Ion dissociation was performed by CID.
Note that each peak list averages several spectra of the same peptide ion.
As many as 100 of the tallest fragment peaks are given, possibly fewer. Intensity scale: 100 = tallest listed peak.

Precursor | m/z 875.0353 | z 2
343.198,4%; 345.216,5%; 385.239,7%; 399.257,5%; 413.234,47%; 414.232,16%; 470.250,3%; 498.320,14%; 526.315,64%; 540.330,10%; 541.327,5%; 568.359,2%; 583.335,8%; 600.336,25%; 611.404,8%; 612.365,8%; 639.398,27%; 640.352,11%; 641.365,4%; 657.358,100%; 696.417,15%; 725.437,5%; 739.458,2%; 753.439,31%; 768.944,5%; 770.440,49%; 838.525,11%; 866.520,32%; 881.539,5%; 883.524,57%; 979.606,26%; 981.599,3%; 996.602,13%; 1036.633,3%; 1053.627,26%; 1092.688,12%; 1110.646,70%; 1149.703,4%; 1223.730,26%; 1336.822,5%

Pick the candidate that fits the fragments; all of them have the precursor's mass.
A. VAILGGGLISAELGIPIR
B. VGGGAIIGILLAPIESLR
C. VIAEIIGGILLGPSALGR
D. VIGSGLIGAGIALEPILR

C, that is, VIAEIIGGILLGPSALGR.

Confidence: confident
What each peak is: y3 = 345.216, y6 = 600.336, y7 = 657.358, y8 = 770.440, y9 = 883.524, y10 = 996.602, y11 = 1053.627, y12 = 1110.646, y13 = 1223.730, y13 2+ = 612.365, y14 = 1336.822, y16 2+ = 768.944, b4 = 413.234, b5 = 526.315, b6 = 639.398, b7 = 696.417, b8 = 753.439, b9 = 866.520, b10 = 979.606, b11 = 1092.688, b12 = 1149.703, a4 = 385.239, a5 = 498.320, a6 = 611.404, a8 = 725.437, a9 = 838.525, b4 iso1 = 414.232